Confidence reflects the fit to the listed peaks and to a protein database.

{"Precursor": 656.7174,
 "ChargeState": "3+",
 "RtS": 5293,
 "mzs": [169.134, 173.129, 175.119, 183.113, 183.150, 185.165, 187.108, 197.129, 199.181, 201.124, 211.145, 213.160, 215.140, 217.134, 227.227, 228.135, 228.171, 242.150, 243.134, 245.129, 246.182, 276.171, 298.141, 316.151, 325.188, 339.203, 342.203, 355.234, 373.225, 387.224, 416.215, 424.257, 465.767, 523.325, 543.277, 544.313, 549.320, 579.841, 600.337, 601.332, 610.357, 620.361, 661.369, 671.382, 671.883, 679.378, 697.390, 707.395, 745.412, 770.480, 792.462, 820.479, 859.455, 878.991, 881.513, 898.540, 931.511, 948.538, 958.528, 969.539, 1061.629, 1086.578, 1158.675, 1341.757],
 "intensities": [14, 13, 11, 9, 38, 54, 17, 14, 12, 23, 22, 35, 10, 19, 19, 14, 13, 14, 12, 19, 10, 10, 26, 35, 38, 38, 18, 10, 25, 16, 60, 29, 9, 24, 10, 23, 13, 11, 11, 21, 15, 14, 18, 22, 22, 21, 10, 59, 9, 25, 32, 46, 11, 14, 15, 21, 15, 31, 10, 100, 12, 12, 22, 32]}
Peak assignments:
* 246.18 = y_2
* 173.13 = y_3++
* 620.36 = y_6
* 707.40 = y_7
* 820.48 = y_8
* 948.54 = y_9
* 1061.63 = y_10
* 1158.68 = y_11
* 579.84 = y_11++
* 197.13 = b_2
* 325.19 = b_3
* 424.26 = b_4
* 523.33 = b_5
* 610.36 = b_6
* 697.39 = b_7
* 228.17 = y_2-H2O
* 931.51 = y_9-NH3
* 465.77 = y_9-H2O++
* 1341.76 = y_13-NH3
* 671.38 = y_13-NH3++
* 679.38 = b_7-H2O
* 792.46 = b_8-H2O
* 169.13 = a_2
* 339.20 = internal PLQ
* 355.23 = internal LQI
* 387.22 = internal VSSI
* 416.22 = internal QISS
* 671.88 = y_13-NH3++ 13C
Candidates:
1. PVQVVSSIPLQISSTSVVK (0.90)
Mods: none
Theoretical neutral mass: 1967.1303 Da
Precursor error: +0.0 ppm
Share of listed intensity explained: 46%
Cleavages seen: 14 of 18
Neutral mass: 1967.130 Da
Stretches of unproven order: P1-V2, S14-S16, V18-K19

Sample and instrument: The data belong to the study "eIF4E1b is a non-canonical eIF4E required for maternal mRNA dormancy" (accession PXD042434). This one is from Danio rerio. Protein cleavage by trypsin. The spectra were recorded with HCD fragmentation.